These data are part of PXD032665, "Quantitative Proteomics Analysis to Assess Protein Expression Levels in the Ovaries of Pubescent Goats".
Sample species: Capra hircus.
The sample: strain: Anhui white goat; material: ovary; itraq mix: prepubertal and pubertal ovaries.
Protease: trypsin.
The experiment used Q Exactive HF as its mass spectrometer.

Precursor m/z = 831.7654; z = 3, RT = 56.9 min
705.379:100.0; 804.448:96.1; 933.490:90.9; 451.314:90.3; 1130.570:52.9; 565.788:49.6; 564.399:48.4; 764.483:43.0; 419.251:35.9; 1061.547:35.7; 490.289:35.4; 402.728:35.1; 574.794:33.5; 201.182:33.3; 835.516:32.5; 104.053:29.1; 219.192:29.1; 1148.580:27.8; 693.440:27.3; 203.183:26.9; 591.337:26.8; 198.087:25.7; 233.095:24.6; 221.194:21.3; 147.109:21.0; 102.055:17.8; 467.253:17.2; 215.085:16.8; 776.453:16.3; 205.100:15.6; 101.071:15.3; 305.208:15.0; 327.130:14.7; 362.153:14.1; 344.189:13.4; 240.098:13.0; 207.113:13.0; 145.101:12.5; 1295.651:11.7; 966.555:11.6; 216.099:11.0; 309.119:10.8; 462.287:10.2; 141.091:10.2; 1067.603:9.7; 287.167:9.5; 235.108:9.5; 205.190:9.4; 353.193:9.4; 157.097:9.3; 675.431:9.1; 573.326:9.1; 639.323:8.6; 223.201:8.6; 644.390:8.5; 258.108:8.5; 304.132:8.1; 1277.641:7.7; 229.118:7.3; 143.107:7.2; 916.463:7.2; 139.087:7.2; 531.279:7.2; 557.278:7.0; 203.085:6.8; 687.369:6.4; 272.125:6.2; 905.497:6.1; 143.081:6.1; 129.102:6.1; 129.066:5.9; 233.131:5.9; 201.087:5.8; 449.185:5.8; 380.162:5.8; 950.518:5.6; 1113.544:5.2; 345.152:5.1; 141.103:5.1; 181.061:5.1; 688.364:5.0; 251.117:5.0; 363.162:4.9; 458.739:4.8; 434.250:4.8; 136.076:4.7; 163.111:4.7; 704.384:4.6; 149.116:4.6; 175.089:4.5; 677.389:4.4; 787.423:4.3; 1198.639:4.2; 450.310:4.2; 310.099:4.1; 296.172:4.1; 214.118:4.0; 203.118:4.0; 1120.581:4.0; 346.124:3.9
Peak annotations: b_4 at 705.38, b_5 at 804.45, b_6 at 933.49, y_1 at 451.31, b_8-H2O at 1130.57, y_2 at 564.40, y_4 at 764.48, b_1 at 419.25, b_7 at 1061.55, b_2 at 490.29, y_5 at 835.52, Imm-M at 104.05, b_8 at 1148.58, y_3 at 693.44, b_3 at 591.34, internal TN-H2O at 198.09, internal MT at 233.10, Imm-E at 102.06, internal MT-H2O at 215.09, a_5 at 776.45, internal MT-CO at 205.10, Imm-Q at 101.07, whole tag at 305.21, internal FMT-H2O at 362.15, internal EQ-H2O at 240.10, internal SF-CO at 207.11, b_9 at 1295.65, y_6 at 966.56, internal TN at 216.10, y_7 at 1067.60, internal SF at 235.11, y_3-H2O at 675.43, b_3-H2O at 573.33, internal EQ at 258.11, internal TMA at 304.13, b_9-H2O at 1277.64, internal VE at 229.12, b_6-NH3 at 916.46, internal MA at 203.09, b_4-H2O at 687.37, internal AAE at 272.13, a_6 at 905.50, internal AA at 143.08, internal AE at 201.09, internal FMT at 380.16, internal QSF-H2O at 345.15, internal QSF at 363.16, internal MA-CO at 175.09, a_4 at 677.39, b_5-NH3 at 787.42, y_8 at 1198.64, internal NV at 214.12, a_8 at 1120.58
Top candidate: [iTRAQ8plex]-NATNVEQSFMTMAAEIK[iTRAQ8plex] (confidence 0.99)
Calculated mass: 2492.2865 Da
Mass error: -4.8 ppm
Bonds covered: 16 of 16
Source protein: small monomeric GTPase (RAB1A, A0A452EJN1)
Species: Capra hircus
Precursor neutral mass: 2492.274 Da
Order taken from the database: none